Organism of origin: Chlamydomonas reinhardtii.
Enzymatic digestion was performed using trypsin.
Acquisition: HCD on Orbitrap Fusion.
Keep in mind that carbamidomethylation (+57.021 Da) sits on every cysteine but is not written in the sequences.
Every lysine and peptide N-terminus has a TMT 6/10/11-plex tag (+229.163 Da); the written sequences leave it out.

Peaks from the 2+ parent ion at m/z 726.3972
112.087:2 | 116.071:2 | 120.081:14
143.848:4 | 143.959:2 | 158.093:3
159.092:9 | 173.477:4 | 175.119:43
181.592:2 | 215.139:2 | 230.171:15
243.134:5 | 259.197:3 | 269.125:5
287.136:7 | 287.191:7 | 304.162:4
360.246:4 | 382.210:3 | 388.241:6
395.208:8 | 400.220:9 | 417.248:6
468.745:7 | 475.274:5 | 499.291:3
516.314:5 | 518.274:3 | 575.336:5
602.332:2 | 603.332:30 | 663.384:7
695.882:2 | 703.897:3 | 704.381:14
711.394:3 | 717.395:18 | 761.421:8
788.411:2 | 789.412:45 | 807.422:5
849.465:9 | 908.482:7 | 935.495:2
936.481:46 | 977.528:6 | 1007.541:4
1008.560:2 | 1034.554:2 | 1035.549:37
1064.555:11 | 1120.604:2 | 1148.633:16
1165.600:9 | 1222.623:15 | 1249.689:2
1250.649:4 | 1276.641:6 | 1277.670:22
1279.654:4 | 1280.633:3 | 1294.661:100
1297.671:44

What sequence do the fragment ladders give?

With a charge of 2+, the precursor at m/z 726.3972 amounts to 1450.780 Da as a neutral molecule.

The y series is read from the C-terminus and starts from water plus a proton (19.018):
y1 175.119: +156.101 = R
y2 304.162: +129.043 = E
y3 417.248: +113.086 = L/I
y4 516.314: +99.066 = V
y5 663.384: +147.070 = F
y6 849.465: +186.081 = W
y7 977.528: +128.063 = Q
y8 1064.555: +87.027 = S
y9 1165.600: +101.045 = T
Last y ion to whole peptide (MH+): 286.19 = G with the terminal +229.16

The b-ion series, read from the N-terminus, with a start of 1.007 (one proton):
b1 287.191: +286.184 = G with the terminal +229.16
b2 388.241: +101.050 = T
b3 475.274: +87.033 = S
b4 603.332: +128.058 = Q
b5 789.412: +186.080 = W
b6 936.481: +147.069 = F
b7 1035.549: +99.068 = V
b8 1148.633: +113.084 = L/I
b9 1277.670: +129.037 = E
Remainder from the last b ion to MH+ minus water: 156.11 = R

The matched peptide is GTSQWFVLER, calculated mass 1450.777 Da. The masses do not tell L from I, so that choice is not read from the ladders.

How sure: 0.99
Annotation: 175.119 y1 | 304.162 y2 | 417.248 y3 | 516.314 y4 | 663.384 y5 | 849.465 y6 | 977.528 y7 | 1064.555 y8 | 1165.600 y9 | 287.191 b1 | 388.241 b2 | 475.274 b3 | 603.332 b4 | 789.412 b5 | 936.481 b6 | 1035.549 b7 | 1148.633 b8 | 1277.670 b9 | 158.093 y1-NH3 | 287.136 y2-NH3 | 400.220 y3-NH3 | 499.291 y4-NH3 | 259.197 a1 | 360.246 a2 | 575.336 a4 | 761.421 a5 | 908.482 a6 | 1249.689 a9 | 717.395 precursor-H2O 2+ | 215.139 int LE-CO | 243.134 int LE | 112.087 imm. R-NH3 | 120.081 imm. F | 159.092 imm. W | 230.171 cleaved tag